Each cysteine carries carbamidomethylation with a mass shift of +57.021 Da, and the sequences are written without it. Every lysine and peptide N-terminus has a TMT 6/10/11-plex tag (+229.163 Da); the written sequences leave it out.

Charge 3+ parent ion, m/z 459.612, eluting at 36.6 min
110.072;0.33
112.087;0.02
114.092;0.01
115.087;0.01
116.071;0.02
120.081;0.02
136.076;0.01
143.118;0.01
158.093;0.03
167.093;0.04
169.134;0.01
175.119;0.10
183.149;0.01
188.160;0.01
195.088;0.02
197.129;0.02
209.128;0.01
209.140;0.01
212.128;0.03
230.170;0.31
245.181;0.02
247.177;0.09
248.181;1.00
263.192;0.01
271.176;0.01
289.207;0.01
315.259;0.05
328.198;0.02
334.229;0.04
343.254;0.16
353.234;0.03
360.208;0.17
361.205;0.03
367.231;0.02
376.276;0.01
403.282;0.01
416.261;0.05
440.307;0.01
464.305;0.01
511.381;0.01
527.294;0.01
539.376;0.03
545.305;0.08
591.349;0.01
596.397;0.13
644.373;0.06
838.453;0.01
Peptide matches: {"IPVGHVEAGLR": "99%"}
PTMs: only the fixed ones
Intensity explained: 46%
Bond coverage: 8 of 10
Measured neutral mass: 1375.814 Da
Identified fragments: y1 +R (175.119) | y4 +AGL (416.261) | y5 +E (545.305) | y6 +V (644.373) | y8 +GH (838.453) | b1 +I (343.254) | b2 +P (440.307) | b3 +V (539.376) | b4 +G (596.397) | b5²⁺ +H (367.231) | y1-NH3 (158.093) | y2-NH3 (271.176) | y3-NH3 (328.198) | y5-H2O (527.294) | a1 (315.259) | a3 (511.381) | imm H (110.072) | imm R-NH3 (112.087) | whole tag (230.170)

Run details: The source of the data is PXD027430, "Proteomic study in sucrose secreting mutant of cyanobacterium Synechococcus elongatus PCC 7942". The sample material stems from Synechococcus elongatus PCC 7942 = FACHB-805. The sample: strain: PCC 7942. Protease used: trypsin. Acquired on Q Exactive HF.